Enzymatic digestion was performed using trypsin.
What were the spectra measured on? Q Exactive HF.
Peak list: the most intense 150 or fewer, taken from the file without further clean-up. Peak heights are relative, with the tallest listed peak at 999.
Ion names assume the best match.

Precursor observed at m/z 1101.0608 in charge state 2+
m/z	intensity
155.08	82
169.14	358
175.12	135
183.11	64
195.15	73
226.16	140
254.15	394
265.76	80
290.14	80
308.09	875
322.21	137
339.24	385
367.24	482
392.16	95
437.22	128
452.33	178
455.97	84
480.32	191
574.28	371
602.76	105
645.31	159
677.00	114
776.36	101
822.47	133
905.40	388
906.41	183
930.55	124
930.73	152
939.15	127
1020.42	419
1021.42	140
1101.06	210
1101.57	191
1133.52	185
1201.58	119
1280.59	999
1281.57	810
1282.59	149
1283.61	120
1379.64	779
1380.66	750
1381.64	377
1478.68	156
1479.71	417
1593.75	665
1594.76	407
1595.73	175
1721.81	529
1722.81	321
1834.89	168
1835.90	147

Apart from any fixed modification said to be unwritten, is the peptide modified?
Negative.

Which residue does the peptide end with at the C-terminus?
Arginine, written R.

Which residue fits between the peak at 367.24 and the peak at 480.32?
The match is leucine or isoleucine (L/I): gap 113.08, residue mass 113.08.

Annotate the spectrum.
b2 (155.08), y1 (175.12), a3 (226.16), b3 (254.15), y2 (290.14), a4 (339.24), b4 (367.24), y3 (437.22), b5 (480.32), y4 (574.28), y5 (645.31), y6 (776.36), b8 (822.47), y7 (905.40), y7+i (906.41), y8 (1020.42), y8+i (1021.42), precursor^2 (1101.06), y9 (1133.52), y10 (1280.59), y11 (1379.64), y11+i (1380.66), y12 (1478.68), y13 (1593.75), y13+i (1594.76), y14 (1721.81), y14+i (1722.81), y15 (1834.89), y15+i (1835.90)

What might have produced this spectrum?
GPVLIQDVVFLDEMAHFDR
Match probability: 0.99

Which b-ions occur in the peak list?
b2, b3, b4, b5 and b8.